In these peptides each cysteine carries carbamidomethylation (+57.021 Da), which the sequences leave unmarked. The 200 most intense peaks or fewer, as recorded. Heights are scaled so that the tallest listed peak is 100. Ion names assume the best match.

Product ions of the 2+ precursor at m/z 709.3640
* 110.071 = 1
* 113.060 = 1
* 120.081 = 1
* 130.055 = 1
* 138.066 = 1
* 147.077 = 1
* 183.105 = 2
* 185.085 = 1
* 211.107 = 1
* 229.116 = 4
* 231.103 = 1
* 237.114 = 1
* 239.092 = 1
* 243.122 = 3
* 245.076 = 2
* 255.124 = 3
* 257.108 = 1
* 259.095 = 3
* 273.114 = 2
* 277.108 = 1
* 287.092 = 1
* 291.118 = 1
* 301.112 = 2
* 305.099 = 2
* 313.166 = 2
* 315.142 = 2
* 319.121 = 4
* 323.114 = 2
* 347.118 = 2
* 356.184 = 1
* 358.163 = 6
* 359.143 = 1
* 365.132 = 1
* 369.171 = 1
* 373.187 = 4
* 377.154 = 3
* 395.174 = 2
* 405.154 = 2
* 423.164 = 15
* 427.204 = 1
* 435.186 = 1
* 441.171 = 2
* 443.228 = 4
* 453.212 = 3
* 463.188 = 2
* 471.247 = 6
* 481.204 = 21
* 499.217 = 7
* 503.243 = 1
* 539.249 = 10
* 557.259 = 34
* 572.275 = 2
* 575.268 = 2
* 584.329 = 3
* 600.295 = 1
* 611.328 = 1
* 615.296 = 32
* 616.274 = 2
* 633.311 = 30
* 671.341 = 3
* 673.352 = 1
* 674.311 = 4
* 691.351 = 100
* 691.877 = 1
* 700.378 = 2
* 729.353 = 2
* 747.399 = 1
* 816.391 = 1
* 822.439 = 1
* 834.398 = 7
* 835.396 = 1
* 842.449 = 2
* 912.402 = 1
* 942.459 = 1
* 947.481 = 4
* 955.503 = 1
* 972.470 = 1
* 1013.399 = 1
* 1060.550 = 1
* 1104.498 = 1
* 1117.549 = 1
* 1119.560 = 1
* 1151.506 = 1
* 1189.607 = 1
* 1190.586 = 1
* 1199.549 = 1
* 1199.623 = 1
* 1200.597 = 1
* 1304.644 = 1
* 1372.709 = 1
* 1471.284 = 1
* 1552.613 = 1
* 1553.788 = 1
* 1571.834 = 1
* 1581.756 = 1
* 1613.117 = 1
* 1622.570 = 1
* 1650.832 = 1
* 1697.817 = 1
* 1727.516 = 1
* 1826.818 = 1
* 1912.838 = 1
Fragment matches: [(443.228, "y4"), (572.275, "y5"), (671.341, "y6"), (834.398, "y7"), (947.481, "y8"), (1060.550, "y9"), (1189.607, "y10"), (1304.644, "y11"), (229.116, "b2"), (358.163, "b3"), (471.247, "b4"), (584.329, "b5"), (747.399, "b6"), (600.295, "b10^2"), (816.391, "y7-H2O"), (211.107, "b2-H2O"), (110.071, "imm(H)"), (835.396, "y7+i")]
Proposed peptide: LDELIYVESHLS, probability 90%
Molecular formula: C64H100N14O22
Precursor error: -0.2 ppm
Matched intensity: 12%
Bonds covered: 9 of 11
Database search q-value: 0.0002
Observed mass: 1416.713 Da

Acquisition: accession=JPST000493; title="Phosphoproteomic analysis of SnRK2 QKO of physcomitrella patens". Recorded for this sample: organism: Physcomitrella patens. The peptides come from proteins digested with trypsin. Run on TripleTOF 5600.